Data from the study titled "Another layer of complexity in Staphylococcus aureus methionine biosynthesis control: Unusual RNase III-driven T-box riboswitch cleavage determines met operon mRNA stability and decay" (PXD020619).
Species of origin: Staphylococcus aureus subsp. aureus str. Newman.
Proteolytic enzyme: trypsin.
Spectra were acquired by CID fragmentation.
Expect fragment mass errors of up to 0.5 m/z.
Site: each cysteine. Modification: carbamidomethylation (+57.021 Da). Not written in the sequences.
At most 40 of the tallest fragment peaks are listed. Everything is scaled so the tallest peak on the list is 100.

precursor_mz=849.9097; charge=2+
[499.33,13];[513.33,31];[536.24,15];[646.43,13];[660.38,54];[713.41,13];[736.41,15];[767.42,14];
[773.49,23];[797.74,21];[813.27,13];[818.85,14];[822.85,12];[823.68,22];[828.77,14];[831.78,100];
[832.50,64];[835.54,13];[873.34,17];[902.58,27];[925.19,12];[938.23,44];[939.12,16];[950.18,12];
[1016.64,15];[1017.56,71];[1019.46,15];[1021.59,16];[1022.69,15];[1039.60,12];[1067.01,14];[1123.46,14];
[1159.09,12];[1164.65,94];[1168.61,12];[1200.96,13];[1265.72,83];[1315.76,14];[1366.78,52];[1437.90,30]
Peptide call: FNATTFDELFEQTK[Label:13C(6)15N(2)] (confidence 0.99)
PTMs: a heavy SILAC label on K14
Elemental formula: C71[13C]6H111N15[15N]2O26
Cleavages seen: 10 of 13
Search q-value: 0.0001
From protein: Uncharacterized protein (NWMN_1354, A0A0H3KCS1)
Protein's organism: Staphylococcus aureus
Explained peaks: 513.33 (y4), 660.38 (y5), 773.49 (y6), 902.58 (y7), 1017.56 (y8), 1164.65 (y9), 1265.72 (y10), 1366.78 (y11), 1437.90 (y12), 1039.60 (b9), 1315.76 (b11), 767.42 (y13-H2O^2+), 1021.59 (b9-H2O), 1168.61 (b10-H2O)